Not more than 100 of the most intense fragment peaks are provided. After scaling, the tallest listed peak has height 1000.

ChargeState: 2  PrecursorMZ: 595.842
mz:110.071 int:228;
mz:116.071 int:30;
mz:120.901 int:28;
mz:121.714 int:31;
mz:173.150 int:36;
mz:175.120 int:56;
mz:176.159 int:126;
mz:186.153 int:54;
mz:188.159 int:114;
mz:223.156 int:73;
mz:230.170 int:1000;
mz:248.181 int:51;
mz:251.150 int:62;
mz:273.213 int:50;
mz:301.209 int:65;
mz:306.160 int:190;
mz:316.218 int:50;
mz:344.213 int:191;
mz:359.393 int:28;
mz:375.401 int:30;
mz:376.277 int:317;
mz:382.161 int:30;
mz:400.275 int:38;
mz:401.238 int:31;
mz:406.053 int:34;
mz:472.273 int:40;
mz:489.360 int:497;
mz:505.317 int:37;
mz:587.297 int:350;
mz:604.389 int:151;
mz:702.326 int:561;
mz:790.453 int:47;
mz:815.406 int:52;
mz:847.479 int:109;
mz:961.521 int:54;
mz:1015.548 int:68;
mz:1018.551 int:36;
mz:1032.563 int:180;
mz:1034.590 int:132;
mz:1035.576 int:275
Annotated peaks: 376.28 is y1, 489.36 is y2, 604.39 is y3, 790.45 is y5, 847.48 is y6, 344.21 is b1, 401.24 is b2, 472.27 is b3, 587.30 is b4, 702.33 is b5, 815.41 is b6, 316.22 is a1, 230.17 is cleaved tag
Top hit: [+229.1629]-NGADDLK[+229.1629]
Estimated confidence: 0.99
Elemental formula: C45[13C]8H89N11[15N]2O17
Calculated mass: 1189.6708 Da
Explained intensity: 61%
Cleavages seen: 6 of 6
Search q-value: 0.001
Protein match: Serine/threonine-protein kinase LATS2 (LATS2, Q9NRM7)
Location: 962-968
Precursor neutral mass: 1189.669 Da

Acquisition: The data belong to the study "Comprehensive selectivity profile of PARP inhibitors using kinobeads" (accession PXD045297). Sample organism: Homo sapiens. Experimental condition: material: lysate mix of HEK293, K-562, HepG2 cells and placenta; method: kinobeads pull-down, TMT labelled. Peptides were generated by digestion with trypsin.